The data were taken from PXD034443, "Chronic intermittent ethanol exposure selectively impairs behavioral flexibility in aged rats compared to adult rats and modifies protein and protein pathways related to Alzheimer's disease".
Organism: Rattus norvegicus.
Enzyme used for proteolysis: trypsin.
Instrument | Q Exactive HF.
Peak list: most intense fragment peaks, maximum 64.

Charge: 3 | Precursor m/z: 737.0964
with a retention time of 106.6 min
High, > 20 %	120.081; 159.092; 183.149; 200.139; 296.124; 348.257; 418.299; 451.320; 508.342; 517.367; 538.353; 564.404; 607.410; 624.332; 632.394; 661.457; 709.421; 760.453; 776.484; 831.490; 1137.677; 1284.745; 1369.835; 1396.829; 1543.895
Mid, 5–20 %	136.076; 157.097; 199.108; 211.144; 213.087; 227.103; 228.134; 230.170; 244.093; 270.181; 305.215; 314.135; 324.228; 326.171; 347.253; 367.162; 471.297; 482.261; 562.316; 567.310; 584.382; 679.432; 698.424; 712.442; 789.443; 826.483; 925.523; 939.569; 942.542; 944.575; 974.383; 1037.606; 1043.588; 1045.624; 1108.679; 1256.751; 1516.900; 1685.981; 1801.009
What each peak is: y1 at 451.320; y2 at 508.342; y3 at 607.410; y6 at 942.542; y7 at 1043.588; b2 at 228.134; b6 at 698.424; b8 at 939.569; y6-NH3 at 925.523; a2 at 200.139; int(IPL) at 324.228; int(PLLF) at 471.297; int(PLLFL) at 584.382; int(PLLFLQ) at 712.442; imm. F at 120.081; cleaved tag at 305.215
Leading candidate: NIPLLFLQNITGFMVGK[+304.2071]
ID confidence: secure, 99%
Not ruled out: none close
Calculated monoisotopic mass: 2208.2665 Da
Explained intensity: 29%
Protein: Methylcrotonoyl-CoA carboxylase beta chain, mitochondrial (Mccc2, Q5XIT9)
Protein positions: 395-411
Residues the ladder does not order: N1-I2, P3-F6, L7-Q8, N9-I10, G12-M14